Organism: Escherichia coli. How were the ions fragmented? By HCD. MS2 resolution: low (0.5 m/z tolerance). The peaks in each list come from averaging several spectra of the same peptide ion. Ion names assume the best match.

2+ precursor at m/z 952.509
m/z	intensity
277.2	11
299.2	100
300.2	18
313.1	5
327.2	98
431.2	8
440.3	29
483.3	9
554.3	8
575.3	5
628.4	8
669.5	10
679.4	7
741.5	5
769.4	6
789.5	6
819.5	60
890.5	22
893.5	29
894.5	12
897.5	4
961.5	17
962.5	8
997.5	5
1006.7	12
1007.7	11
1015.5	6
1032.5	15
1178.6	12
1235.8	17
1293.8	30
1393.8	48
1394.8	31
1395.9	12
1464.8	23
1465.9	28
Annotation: y8 at 893.5 | y9 at 1006.7 | y11 at 1178.6 | y12 at 1235.8 | y14 at 1393.8 | y15 at 1464.8 | b2 at 327.2 | b3 at 440.3 | b6 at 669.5 | a2 at 299.2 | a4 at 483.3 | y8+i at 894.5 | y14+i at 1394.8
Hits:
#1 YYLATGGGDISQAEVLL[Label:13C(6)]K 90%
Modified residues: a heavy SILAC label on L17
Cleavages seen: 7 of 17
Species: Escherichia coli
Stretches of unproven order: T5-G6, G8-D9, S11-K18